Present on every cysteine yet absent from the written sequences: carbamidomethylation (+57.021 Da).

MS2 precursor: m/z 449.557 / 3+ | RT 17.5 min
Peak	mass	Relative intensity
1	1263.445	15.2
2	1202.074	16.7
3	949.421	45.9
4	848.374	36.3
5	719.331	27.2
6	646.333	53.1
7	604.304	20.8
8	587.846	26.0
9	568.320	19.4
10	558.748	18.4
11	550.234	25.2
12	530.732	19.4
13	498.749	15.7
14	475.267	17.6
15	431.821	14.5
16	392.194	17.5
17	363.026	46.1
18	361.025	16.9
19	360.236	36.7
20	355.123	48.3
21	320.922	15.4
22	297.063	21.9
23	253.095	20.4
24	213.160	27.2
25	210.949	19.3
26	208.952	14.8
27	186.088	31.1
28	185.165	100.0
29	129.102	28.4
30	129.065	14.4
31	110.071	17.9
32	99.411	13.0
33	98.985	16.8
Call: LVGQTEDEN[+0.9840]GKR
Posterior probability: 99%
Modifications: deamidation on N9
Explained intensity: 40%
Protein match: Probable glycine dehydrogenase (decarboxylating) subunit 1 (gcvPA, A0ABN3ZAU8)
Residues: 295-306
Organism: Bacillus atrophaeus
Interpreted peaks: {"185.17": "a2", "949.42": "y8", "360.24": "y3", "848.37": "y7", "213.16": "b2", "719.33": "y6", "604.30": "y5", "530.73": "y9-NH3++", "558.75": "y10-H2O++", "475.27": "y4"}

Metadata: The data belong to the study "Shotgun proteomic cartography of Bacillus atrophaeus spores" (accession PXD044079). The biological material was derived from Bacillus atrophaeus ATCC 9372. Recorded for this sample: strain: ATCC 9372; material: spores; extract: SDS-PAGE single band, trypsin digest. The peptides result from digestion with trypsin. Acquisition instrument: Q Exactive HF.